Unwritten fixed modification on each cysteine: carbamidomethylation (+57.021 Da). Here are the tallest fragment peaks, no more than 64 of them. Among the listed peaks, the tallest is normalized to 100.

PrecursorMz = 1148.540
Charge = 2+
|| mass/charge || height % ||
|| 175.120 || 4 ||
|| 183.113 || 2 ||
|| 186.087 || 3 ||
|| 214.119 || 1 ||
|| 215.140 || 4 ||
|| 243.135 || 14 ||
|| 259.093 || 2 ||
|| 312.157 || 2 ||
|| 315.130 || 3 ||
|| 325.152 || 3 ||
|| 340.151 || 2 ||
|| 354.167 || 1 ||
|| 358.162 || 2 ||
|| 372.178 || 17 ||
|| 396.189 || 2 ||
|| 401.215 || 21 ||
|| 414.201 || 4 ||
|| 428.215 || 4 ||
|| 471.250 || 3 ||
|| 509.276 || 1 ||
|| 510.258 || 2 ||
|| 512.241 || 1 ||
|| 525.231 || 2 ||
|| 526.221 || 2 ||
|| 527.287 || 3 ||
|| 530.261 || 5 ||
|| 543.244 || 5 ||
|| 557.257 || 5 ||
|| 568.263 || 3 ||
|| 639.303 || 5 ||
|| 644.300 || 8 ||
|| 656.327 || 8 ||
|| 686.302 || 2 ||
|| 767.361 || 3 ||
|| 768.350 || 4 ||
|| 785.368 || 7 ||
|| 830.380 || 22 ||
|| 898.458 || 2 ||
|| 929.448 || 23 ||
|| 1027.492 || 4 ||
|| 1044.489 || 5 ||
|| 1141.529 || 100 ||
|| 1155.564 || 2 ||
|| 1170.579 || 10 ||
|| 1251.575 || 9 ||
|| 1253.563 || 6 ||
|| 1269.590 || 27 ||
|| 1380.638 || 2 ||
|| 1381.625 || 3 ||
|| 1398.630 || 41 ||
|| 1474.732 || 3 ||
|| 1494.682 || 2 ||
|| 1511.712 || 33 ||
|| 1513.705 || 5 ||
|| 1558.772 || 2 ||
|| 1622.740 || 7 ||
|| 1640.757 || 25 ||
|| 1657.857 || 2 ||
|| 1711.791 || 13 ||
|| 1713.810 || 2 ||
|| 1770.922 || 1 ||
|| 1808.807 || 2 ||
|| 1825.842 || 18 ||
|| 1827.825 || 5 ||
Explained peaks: y1 (175.120); internal NA (186.087); internal VN (214.119); a2 (215.140); b2 (243.135); internal EE (259.093); internal PDV (312.157); internal NAE (315.130); internal EEV-H2O (340.151); b3-H2O (354.167); internal EEV (358.162); b3 (372.178); y3 (401.215); internal EVNA (414.201); internal NAEL (428.215); b4 (471.250); y4-H2O (512.241); y4 (530.261); b5-NH3 (568.263); b6-NH3 (639.303); y5 (644.300); b6 (656.327); b7-H2O (767.361); b7-NH3 (768.350); b7 (785.368); y6 (830.380); b8 (898.458); y7 (929.448); b9 (1027.492); y9 (1141.529); b10 (1155.564); y10-H2O (1251.575); y10 (1269.590); y11 (1398.630); y12-NH3 (1494.682); y12 (1511.712); y13-H2O (1622.740); y13 (1640.757); y14 (1711.791); y15-NH3 (1808.807); y15 (1825.842)
Putative peptide: LEEVNAELEQPDVWNEPER [confident]
Mods: none | Share of listed intensity explained: 86% | Bonds covered: 15 of 18 | Residues the ladder does not order: L1-E2, P11-D12, P17-E18

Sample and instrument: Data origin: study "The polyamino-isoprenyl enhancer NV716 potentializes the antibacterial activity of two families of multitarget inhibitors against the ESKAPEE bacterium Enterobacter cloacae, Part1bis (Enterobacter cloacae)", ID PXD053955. Organism: Enterobacter cloacae. Conditions of this sample: strain: ATCC 23355; material: cell lysate; extract: streptavidin enrichment of click-labelled proteins. Enzyme used for proteolysis: trypsin. The mass spectrometer used for acquisition was Q Exactive Plus. Processing: isotope clusters collapsed and converted to charge 1; other peaks left as measured.